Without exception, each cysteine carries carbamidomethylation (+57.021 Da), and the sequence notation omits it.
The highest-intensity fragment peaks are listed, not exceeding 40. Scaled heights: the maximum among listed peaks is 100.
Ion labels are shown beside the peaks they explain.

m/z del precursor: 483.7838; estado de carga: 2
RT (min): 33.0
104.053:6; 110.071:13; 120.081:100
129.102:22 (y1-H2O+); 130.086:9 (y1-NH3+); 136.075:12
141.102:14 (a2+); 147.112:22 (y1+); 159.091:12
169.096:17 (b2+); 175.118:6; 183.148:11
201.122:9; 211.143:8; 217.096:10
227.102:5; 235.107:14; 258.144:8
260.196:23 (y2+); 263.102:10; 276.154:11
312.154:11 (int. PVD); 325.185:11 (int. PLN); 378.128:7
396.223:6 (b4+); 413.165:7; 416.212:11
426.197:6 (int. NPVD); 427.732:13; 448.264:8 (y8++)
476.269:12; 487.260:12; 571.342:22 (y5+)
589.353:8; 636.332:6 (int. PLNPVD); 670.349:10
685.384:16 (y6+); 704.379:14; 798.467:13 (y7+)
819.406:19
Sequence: APLNPVDIK
Match confidence: confident
Competing matches: -
Elemental formula: C44H75N11O13
Backbone bonds with an ion: 6 of 8
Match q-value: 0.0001
Residues the ladder does not order: P5-D7

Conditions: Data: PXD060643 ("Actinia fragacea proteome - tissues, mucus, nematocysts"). Species of origin: Actinia fragacea. The sample: extract: SDT buffer protein extract, trypsin digest. Digestion enzyme: trypsin. How were the spectra acquired? On Q Exactive HF, using HCD.